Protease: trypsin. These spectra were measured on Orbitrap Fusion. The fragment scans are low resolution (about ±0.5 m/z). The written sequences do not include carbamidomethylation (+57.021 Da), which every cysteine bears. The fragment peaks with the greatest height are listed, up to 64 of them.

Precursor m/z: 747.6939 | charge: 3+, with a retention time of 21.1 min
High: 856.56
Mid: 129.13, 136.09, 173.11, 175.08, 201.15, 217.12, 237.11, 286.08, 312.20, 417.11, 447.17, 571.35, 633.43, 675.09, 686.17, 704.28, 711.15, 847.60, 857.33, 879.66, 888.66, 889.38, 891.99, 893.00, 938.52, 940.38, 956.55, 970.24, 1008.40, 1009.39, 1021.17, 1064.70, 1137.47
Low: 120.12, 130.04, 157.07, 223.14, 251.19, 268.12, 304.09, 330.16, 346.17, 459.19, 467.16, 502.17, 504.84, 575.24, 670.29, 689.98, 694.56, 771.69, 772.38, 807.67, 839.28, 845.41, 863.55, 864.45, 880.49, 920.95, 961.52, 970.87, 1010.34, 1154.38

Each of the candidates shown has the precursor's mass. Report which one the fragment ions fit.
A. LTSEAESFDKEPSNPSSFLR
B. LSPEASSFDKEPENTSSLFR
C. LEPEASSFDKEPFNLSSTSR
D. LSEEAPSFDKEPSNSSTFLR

Final answer: D, LSEEAPSFDKEPSNSSTFLR. Matched b and y ions stand at 5 for A, 4 for B, 8 for C and 15 for D.

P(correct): 0.99
Peak annotations: [(175.08, "y1 +R"), (1008.40, "y9"), (504.84, "y9(2+)"), (1137.47, "y10 +E"), (633.43, "y11(2+) +K"), (807.67, "y14(2+) +SFD"), (856.56, "y15(2+) +P"), (571.35, "y15(3+)"), (891.99, "y16(2+) +A"), (956.55, "y17(2+) +E"), (1021.17, "y18(2+) +E"), (1064.70, "y19(2+) +S"), (201.15, "b2 +LS"), (330.16, "b3 +E"), (459.19, "b4 +E"), (157.07, "y1-H2O"), (173.11, "a2"), (502.17, "a5"), (312.20, "b3-H2O or y5(2+)"), (120.12, "imm. F"), (1009.39, "y9 13C")]